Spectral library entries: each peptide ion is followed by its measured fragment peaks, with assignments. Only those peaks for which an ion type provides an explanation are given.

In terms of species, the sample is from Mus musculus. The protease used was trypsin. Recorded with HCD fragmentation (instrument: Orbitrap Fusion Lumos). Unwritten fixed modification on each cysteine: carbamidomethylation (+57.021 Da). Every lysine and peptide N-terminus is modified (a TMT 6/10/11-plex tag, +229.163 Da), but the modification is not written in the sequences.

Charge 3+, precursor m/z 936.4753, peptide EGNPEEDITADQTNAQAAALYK
230.170:20.4 <whole tag>
376.276:49.3 <y1>
471.172:6.9 <PEED internal>
530.277:42.7 <b3>
539.339:48.9 <y2>
652.423:30.3 <y3>
723.460:35.1 <y4>
756.372:18.7 <b5>
794.497:34.1 <y5>
865.534:29.5 <y6>
885.414:22.5 <b6>
993.592:12.3 <y7>
1000.441:100.0 <b7>
1064.629:7.6 <y8>
1113.525:36.2 <b8>
1178.671:8.2 <y9>
1196.562:8.9 <b9-18>
1214.573:24.1 <b9>
1267.599:6.7 <b10-18>
1285.609:16.4 <b10>
1400.636:23.8 <b11>
1528.696:6.5 <b12>
How sure: confident